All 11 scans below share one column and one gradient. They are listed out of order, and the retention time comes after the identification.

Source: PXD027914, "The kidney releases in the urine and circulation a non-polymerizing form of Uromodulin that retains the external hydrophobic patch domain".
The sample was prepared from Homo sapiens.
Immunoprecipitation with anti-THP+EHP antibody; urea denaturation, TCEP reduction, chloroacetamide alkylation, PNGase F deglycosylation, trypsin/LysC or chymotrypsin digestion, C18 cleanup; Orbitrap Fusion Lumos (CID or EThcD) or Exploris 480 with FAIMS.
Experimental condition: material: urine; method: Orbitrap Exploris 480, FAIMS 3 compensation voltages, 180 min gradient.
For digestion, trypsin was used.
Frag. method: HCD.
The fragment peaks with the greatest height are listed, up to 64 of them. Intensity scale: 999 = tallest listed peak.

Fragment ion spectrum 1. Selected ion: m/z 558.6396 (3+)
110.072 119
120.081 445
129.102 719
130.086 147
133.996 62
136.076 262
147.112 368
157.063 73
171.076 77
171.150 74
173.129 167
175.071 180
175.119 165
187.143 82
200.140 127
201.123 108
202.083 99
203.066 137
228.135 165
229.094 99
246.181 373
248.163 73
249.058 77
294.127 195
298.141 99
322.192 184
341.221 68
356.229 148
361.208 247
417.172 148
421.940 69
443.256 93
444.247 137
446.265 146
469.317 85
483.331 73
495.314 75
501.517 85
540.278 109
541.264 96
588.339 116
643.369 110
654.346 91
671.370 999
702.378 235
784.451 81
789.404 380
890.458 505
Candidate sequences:
* DSLKNILTSNNIDVK [firm]
What each peak is: y1-H2O at 129.102, y1-NH3 at 130.086, y1 at 147.112, int. SL-CO at 173.129, a2 at 175.071, int. NI-CO at 200.140, int. SL at 201.123, int. SN at 202.083, b2 at 203.066, int. NI at 228.135, int. NN at 229.094, y2 at 246.181, b3-H2O at 298.141, int. NIL at 341.221, int. LKN at 356.229, y3 at 361.208, int. TSNN at 417.172, b8(2+) at 443.256, b4 at 444.247, int. LKNI at 469.317, b5-H2O at 540.278, b5-NH3 at 541.264, y5 at 588.339, b6-NH3 at 654.346, b6 at 671.370, y6 at 702.378, b7 at 784.451, y7 at 789.404, y8 at 890.458
Retention time: 71.2 min

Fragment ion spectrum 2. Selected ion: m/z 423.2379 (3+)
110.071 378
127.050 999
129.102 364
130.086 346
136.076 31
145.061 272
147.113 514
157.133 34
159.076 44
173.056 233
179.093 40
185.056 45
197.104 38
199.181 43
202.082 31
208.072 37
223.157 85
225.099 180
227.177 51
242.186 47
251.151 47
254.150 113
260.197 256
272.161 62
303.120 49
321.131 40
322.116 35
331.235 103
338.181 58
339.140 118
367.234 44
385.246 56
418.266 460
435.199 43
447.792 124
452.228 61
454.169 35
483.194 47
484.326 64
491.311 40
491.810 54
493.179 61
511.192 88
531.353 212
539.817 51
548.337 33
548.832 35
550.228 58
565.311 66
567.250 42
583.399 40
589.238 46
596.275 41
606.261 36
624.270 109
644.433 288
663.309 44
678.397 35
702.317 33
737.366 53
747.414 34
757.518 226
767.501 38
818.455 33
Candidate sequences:
* GN(+0.98)NSHILLSALK [good]
What each peak is: immonium H at 110.071, y1-H2O at 129.102, y1-NH3 at 130.086, a2 at 145.061, y1 at 147.113, int. SA at 159.076, b2 at 173.056, int. SH-CO at 197.104, int. IL-CO at 199.181, int. NS at 202.082, int. HI-CO at 223.157, int. SH at 225.099, int. IL at 227.177, y2-H2O at 242.186, int. HI at 251.151, int. LSA-H2O at 254.150, y2 at 260.197, int. LSA at 272.161, int. NSH-H2O at 321.131, y3 at 331.235, int. SHI at 338.181, int. NSH at 339.140, int. LLSA at 385.246, y4 at 418.266, y8(2+) at 447.792, int. NSHI at 452.228, int. N(+0.98)NSH at 454.169, a5 at 483.194, y9(2+) at 491.311, b5-H2O at 493.179, b5 at 511.192, y5 at 531.353, y10-NH3(2+) at 539.817, y10(2+) at 548.337, a6 at 596.275, b6-H2O at 606.261, b6 at 624.270, y6 at 644.433, b7 at 737.366, y7 at 757.518
Retention time: 51.2 min

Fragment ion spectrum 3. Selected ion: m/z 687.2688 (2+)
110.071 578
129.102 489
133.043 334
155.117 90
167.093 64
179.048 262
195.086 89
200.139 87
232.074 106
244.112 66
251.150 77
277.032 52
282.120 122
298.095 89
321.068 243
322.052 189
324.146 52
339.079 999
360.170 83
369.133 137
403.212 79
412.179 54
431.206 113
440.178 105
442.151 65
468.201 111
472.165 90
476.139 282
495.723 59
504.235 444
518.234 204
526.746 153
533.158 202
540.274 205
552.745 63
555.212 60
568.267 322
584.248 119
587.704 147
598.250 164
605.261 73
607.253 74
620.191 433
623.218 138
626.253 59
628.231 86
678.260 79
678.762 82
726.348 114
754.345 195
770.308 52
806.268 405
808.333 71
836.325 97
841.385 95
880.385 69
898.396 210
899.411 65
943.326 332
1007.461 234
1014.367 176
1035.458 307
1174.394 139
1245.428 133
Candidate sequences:
* KAC(+57.02)AHWSGHC(+57.02)C(+57.02) [firm]
What each peak is: immonium H at 110.071, immonium C(cam) at 133.043, int. GH-CO at 167.093, y1 at 179.048, int. GH at 195.086, b2 at 200.139, int. AC(+57.02) at 232.074, int. SGH at 282.120, int. HC(+57.02) at 298.095, y2-H2O at 321.068, int. HW at 324.146, y2 at 339.079, b3 at 360.170, int. C(+57.02)AH at 369.133, a4 at 403.212, b4 at 431.206, int. SGHC(+57.02) at 442.151, int. HWSG at 468.201, y7(2+) at 472.165, y3 at 476.139, b9(2+) at 518.234, y4 at 533.158, a5 at 540.274, int. C(+57.02)AHW at 555.212, b5 at 568.267, y9(2+) at 587.704, b10(2+) at 598.250, y5 at 620.191, y10(2+) at 623.218, precursor-H2O(2+) at 678.260, precursor-NH3(2+) at 678.762, a6 at 726.348, b6 at 754.345, y6 at 806.268, b7 at 841.385, b8-H2O at 880.385, b8 at 898.396, y7 at 943.326, a9 at 1007.461, y8 at 1014.367, b9 at 1035.458, y9 at 1174.394, y10 at 1245.428
Retention time: 6.7 min

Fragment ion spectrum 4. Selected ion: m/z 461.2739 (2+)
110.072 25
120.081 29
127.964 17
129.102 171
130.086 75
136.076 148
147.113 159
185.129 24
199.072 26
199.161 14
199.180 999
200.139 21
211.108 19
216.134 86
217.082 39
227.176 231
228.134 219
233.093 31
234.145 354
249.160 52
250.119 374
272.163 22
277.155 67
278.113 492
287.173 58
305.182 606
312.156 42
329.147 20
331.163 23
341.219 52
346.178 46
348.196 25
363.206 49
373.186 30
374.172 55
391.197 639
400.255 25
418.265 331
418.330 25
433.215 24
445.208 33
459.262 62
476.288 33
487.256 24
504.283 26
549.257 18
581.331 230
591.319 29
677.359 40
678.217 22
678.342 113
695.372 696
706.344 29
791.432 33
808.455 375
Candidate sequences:
* ILNYIASK [firm]
What each peak is: y1-H2O at 129.102, y1-NH3 at 130.086, immonium Y at 136.076, y1 at 147.113, int. IA at 185.129, a2 at 199.180, int. LN-CO at 200.139, y2-H2O at 216.134, b2 at 227.176, int. LN at 228.134, y2 at 234.145, int. YI-CO at 249.160, int. NY-CO at 250.119, int. IAS at 272.163, int. YI at 277.155, int. NY at 278.113, y3-H2O at 287.173, y3 at 305.182, b3 at 341.219, int. LNY at 391.197, y4-H2O at 400.255, y4 at 418.265, a4 at 476.288, b4-NH3 at 487.256, b4 at 504.283, y5 at 581.331, y6-H2O at 677.359, y6-NH3 at 678.342, y6 at 695.372, y7-NH3 at 791.432, y7 at 808.455
Retention time: 37.2 min

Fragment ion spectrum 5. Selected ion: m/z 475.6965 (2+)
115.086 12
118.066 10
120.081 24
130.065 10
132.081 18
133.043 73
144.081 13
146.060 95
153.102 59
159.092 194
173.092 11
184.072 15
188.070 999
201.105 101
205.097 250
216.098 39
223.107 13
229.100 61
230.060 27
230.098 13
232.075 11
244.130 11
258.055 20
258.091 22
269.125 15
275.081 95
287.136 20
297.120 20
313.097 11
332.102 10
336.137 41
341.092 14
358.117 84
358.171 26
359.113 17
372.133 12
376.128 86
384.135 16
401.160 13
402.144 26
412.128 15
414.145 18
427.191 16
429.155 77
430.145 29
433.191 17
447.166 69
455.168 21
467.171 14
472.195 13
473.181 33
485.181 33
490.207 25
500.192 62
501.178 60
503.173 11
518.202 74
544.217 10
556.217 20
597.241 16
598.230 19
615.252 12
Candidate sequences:
* C(+57.02)NTAAPMW [firm]
What each peak is: a1 at 133.043, immonium W at 159.092, y1 at 205.097, int. TAA at 244.130, b2-NH3 at 258.055, int. NTA-H2O at 269.125, b2 at 275.081, int. NTA at 287.136, y2 at 336.137, b3-H2O at 358.117, int. NTAA at 358.171, b3 at 376.128, b4-H2O at 429.155, y3 at 433.191, b4 at 447.166, a5 at 490.207, b5-H2O at 500.192, b5-NH3 at 501.178, b5 at 518.202, b6-H2O at 597.241, b6-NH3 at 598.230, b6 at 615.252
Retention time: 60.4 min

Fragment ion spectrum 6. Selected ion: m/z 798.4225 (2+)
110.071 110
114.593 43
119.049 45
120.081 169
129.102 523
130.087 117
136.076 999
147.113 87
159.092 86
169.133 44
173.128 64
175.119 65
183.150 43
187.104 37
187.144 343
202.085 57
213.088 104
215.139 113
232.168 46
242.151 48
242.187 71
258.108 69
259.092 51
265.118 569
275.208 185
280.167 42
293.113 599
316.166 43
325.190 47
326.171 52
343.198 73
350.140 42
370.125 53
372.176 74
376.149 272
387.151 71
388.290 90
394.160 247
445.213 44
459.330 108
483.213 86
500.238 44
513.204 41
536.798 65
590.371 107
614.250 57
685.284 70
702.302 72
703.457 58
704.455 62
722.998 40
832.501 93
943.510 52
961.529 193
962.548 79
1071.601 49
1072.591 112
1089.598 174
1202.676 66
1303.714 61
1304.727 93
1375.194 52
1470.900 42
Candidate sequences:
* YETLQEELMALKK [firm]
What each peak is: y1-H2O at 129.102, y1-NH3 at 130.087, immonium Y at 136.076, y1 at 147.113, int. TL-CO at 187.144, int. TL at 215.139, int. LQ at 242.151, int. LK at 242.187, int. QE at 258.108, int. EE at 259.092, a2 at 265.118, y2 at 275.208, b2 at 293.113, int. TLQ at 343.198, int. EEL at 372.176, b3-H2O at 376.149, int. QEE at 387.151, y3 at 388.290, b3 at 394.160, int. ELMA at 445.213, y4 at 459.330, int. LQEE at 500.238, y9-NH3(2+) at 536.798, y5 at 590.371, y6 at 703.457, y7 at 832.501, y8-H2O at 943.510, y8 at 961.529, y9-H2O at 1071.601, y9-NH3 at 1072.591, y9 at 1089.598, y10 at 1202.676, y11 at 1303.714, y11 isotope at 1304.727
Retention time: 120.1 min

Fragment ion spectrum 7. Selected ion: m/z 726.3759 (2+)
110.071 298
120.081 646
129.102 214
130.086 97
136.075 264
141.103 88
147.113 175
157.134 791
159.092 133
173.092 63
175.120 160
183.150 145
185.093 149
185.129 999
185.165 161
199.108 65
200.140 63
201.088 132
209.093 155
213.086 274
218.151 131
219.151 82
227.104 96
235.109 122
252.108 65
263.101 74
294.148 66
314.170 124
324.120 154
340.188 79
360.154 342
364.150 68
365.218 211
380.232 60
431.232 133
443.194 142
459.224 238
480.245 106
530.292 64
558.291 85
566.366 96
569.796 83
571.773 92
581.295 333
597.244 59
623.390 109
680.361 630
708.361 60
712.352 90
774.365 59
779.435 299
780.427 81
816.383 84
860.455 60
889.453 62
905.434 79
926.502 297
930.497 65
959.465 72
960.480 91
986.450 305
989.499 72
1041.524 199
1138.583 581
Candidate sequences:
* LAEPDFVVTDFAK [firm]
What each peak is: immonium F at 120.081, y1-H2O at 129.102, y1-NH3 at 130.086, y1 at 147.113, a2 at 157.134, int. AE-CO at 173.092, int. PD-CO at 185.093, b2 at 185.129, int. EP-CO at 199.108, y2-H2O at 200.140, int. AE at 201.088, int. EP-H2O at 209.093, int. PD at 213.086, y2 at 218.151, int. EP at 227.104, int. DF-CO at 235.109, int. DF at 263.101, b3 at 314.170, int. PDF at 360.154, int. TDF at 364.150, y3 at 365.218, int. PDFV at 459.224, y4 at 480.245, int. PDFVV at 558.291, y10(2+) at 569.796, y5 at 581.295, y6 at 680.361, y7 at 779.435, y8 at 926.502, y9 at 1041.524, y10 at 1138.583
Retention time: 98.8 min

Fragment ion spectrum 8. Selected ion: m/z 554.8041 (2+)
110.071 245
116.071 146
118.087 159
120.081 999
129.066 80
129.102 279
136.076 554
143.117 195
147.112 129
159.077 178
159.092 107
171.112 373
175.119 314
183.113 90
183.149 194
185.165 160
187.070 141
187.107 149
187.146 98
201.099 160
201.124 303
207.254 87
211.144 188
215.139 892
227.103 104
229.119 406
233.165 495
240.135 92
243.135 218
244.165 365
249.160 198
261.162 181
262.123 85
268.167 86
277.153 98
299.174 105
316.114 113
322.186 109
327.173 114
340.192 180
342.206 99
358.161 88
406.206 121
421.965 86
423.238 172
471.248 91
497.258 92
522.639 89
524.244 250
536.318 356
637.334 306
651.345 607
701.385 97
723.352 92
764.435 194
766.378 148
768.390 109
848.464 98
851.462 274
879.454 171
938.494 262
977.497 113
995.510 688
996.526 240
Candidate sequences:
* LGSSLDITFR [firm]
What each peak is: immonium F at 120.081, a2 at 143.117, b2 at 171.112, y1 at 175.119, b3-H2O at 240.135, y2 at 322.186, y3-NH3 at 406.206, y3 at 423.238, y4 at 536.318, y5 at 651.345, y6 at 764.435, y7 at 851.462, y8 at 938.494, y9-H2O at 977.497, y9 at 995.510
Retention time: 73.7 min

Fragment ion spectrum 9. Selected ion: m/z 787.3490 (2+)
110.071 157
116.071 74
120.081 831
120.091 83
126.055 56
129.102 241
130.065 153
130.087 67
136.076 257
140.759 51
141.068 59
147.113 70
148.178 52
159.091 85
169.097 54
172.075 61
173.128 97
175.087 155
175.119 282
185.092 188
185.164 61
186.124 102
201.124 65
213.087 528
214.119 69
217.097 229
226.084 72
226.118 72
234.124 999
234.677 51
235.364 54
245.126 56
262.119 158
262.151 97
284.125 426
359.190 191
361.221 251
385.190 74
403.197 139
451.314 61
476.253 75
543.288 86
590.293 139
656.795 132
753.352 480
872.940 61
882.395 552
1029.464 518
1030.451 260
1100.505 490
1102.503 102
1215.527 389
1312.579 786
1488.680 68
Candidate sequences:
* NFPDAFEYNN(+0.98)VSR [good]
* NFPDAFEYN(+0.98)NVSR [speculative]
The site of the modification is ambiguous.
What each peak is for the first candidate: immonium F at 120.081, immonium Y at 136.076, y1 at 175.119, int. PD-CO at 185.092, int. PD at 213.087, a2 at 234.124, y2-NH3 at 245.126, b2 at 262.119, y2 at 262.151, int. PDA at 284.125, y3 at 361.221, y4 at 476.253, y5 at 590.293, y11(2+) at 656.795, y6 at 753.352, y7 at 882.395, y8 at 1029.464, y9 at 1100.505, y10 at 1215.527, y11 at 1312.579
Retention time: 77.5 min

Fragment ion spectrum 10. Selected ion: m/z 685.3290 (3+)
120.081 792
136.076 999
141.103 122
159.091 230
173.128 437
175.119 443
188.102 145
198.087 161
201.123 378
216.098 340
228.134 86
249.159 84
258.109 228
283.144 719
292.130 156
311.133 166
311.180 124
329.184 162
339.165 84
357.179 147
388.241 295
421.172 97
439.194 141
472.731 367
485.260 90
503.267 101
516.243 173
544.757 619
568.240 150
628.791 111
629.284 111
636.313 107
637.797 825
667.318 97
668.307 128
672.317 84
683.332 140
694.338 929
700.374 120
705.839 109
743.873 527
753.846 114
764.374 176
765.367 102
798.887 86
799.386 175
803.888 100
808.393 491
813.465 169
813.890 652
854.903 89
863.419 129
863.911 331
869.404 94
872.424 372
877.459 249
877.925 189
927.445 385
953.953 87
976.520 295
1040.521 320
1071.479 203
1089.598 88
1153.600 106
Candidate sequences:
* FYQEVLWGSPAASDDGRR [firm]
What each peak is: immonium F at 120.081, immonium Y at 136.076, immonium W at 159.091, y1 at 175.119, int. QE at 258.109, a2 at 283.144, int. YQ at 292.130, int. QEV-H2O at 339.165, int. QEV at 357.179, y3 at 388.241, int. YQE at 421.172, b3 at 439.194, y9(2+) at 472.731, y4-H2O at 485.260, y4 at 503.267, y10(2+) at 516.243, y11(2+) at 544.757, b4 at 568.240, y12-H2O(2+) at 628.791, y12-NH3(2+) at 629.284, y12(2+) at 637.797, y13(2+) at 694.338, y14(2+) at 743.873, y15-H2O(2+) at 799.386, y15(2+) at 808.393, y16-H2O(2+) at 863.419, y16-NH3(2+) at 863.911, y16(2+) at 872.424, y17(2+) at 953.953, y11-NH3 at 1071.479
Retention time: 69.7 min

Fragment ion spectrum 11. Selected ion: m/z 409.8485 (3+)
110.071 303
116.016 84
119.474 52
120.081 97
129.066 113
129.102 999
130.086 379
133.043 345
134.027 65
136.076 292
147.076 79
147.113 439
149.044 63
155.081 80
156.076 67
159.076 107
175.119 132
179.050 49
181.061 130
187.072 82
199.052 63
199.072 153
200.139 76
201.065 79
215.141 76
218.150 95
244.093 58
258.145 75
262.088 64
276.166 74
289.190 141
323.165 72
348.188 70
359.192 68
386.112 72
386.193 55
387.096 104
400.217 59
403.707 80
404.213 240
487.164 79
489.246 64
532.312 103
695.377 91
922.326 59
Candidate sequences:
* QDC(+57.02)EYKDAAK [firm]
What each peak is: y1-H2O at 129.102, y1-NH3 at 130.086, immonium C(cam) at 133.043, immonium Y at 136.076, y1 at 147.113, y2-H2O at 200.139, y2 at 218.150, b2 at 244.093, y5-NH3(2+) at 258.145, y3 at 289.190, y6(2+) at 348.188, b3-H2O at 386.112, b3-NH3 at 387.096, y7-H2O(2+) at 403.707, y4 at 404.213, y5 at 532.312, y6 at 695.377, b7-NH3 at 922.326
Retention time: 12.3 min